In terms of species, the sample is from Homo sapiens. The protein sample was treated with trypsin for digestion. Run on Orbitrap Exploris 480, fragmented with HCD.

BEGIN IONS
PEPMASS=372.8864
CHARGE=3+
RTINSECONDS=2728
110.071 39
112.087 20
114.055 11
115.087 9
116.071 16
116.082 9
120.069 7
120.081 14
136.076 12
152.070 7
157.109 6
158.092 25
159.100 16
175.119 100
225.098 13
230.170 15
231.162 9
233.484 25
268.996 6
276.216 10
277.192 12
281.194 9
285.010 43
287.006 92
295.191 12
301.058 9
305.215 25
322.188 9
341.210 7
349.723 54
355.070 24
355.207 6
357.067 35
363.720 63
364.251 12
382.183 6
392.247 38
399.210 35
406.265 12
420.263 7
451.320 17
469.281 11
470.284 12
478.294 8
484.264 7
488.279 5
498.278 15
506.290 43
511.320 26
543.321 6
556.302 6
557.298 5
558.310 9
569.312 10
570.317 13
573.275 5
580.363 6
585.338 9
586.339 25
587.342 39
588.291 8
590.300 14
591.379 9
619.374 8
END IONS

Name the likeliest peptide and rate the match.
  (+304.21)-SNLVSHR, very likely, 95%

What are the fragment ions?
H immonium 110.071, R-NH3 immonium 112.087, y1-H2O+ 157.109, y1-NH3+ 158.092, y1+ 175.119, whole tag 305.215, a1+ 364.251, y3-NH3+ 382.183, b1+ 392.247, y3+ 399.210, a2+ 478.294, b2-H2O+ 488.279, y4+ 498.278, b2+ 506.290, a3+ 591.379, b3+ 619.374